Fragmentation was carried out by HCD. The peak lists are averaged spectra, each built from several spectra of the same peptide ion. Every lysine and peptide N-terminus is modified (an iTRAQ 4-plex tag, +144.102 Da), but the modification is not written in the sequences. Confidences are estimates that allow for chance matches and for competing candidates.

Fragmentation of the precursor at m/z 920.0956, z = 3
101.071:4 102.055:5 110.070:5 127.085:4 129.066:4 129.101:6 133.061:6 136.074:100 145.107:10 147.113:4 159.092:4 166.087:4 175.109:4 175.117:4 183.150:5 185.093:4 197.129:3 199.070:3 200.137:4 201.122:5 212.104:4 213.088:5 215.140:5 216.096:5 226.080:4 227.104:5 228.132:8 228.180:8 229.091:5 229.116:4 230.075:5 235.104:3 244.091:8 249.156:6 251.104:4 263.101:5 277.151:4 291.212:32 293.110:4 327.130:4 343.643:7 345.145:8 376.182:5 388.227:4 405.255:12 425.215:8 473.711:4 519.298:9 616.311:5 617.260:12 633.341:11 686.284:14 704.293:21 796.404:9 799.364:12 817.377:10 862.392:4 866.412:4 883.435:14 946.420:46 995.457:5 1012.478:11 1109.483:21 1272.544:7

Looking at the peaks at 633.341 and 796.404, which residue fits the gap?
The gap amounts to 163.063; the matching residue is tyrosine (Y) at residue mass 163.063.

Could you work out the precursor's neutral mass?
2757.265 Da, the result of (m/z minus 1.00728) times 3.

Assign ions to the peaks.
291.212 [y1 +K]; 405.255 [y2 +N]; 519.298 [y3 +N]; 633.341 [y4 +N]; 796.404 [y5 +Y]; 883.435 [y6 +S]; 1012.478 [y7 +E]; 617.260 [b4]; 704.293 [b5 +S]; 817.377 [b6 +I]; 946.420 [b7 +E]; 1109.483 [b8 +Y]; 1272.544 [b9 +Y]; 388.227 [y2-NH3]; 616.311 [y4-NH3]; 866.412 [y6-NH3]; 995.457 [y7-NH3]; 686.284 [b5-H2O]; 799.364 [b6-H2O]; 201.122 [internal SI]; 216.096 [internal EN-CO]; 226.080 [internal EN-H2O]; 229.091 [internal NN]; 229.116 [internal VE]; 235.104 [internal FD-CO]; 244.091 [internal EN]; 249.156 [internal YL-CO]; 251.104 [internal SY]; 263.101 [internal FD]; 277.151 [internal YL]; 293.110 [internal EY]; 327.130 [internal YY]; 376.182 [internal LFD]; 102.055 [immonium E]; 136.074 [immonium Y]; 145.107 [intact tag]

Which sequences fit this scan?
#1 DENNSIEYYLFDVESYNNNK, confident

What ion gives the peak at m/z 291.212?
You are looking at y1 at m/z 291.212, which corresponds to the last residue (K), charge 1+.

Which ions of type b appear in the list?
b4, b5, b6, b7, b8 and b9.

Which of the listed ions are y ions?
y1, y2, y3, y4, y5, y6 and y7.